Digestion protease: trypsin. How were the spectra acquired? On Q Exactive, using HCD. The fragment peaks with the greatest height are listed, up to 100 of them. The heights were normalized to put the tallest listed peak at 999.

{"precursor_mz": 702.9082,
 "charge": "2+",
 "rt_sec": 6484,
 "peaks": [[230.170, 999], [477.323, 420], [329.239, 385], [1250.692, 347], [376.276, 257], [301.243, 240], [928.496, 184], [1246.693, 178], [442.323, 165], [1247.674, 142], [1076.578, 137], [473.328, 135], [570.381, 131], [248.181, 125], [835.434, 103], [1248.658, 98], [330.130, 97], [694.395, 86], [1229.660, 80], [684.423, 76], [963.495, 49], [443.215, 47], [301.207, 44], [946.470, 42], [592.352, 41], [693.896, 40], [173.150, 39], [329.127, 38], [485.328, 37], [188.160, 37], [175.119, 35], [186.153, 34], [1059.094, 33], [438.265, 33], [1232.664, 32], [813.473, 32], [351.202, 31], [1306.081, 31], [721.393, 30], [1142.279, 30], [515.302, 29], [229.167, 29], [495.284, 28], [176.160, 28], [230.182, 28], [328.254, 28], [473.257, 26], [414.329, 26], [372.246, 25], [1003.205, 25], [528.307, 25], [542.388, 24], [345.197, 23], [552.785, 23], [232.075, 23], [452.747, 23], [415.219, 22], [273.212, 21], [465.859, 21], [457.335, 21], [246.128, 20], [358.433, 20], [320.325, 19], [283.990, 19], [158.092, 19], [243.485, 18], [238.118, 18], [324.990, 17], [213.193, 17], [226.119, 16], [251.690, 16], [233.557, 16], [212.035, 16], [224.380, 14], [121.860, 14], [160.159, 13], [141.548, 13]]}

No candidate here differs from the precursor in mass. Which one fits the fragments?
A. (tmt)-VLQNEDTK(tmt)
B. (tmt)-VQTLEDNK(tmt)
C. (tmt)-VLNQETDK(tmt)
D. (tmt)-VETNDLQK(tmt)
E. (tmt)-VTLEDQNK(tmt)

The answer is (tmt)-VLQNEDTK(tmt), option A. For the b and y ions, the match counts are 13 for A, 3 for B, 9 for C, 3 for D and 3 for E.

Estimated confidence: 0.99
Ions assigned:
230.170: tag ion
301.243: a1
329.239: b1
376.276: y1
414.329: a2
442.323: b2
477.323: y2
542.388: a3
570.381: b3
592.352: y3
684.423: b4
693.896: p-H2O 2+
694.395: p-NH3 2+
721.393: y4
813.473: b5
835.434: y5
928.496: b6
946.470: y6-NH3
963.495: y6
1076.578: y7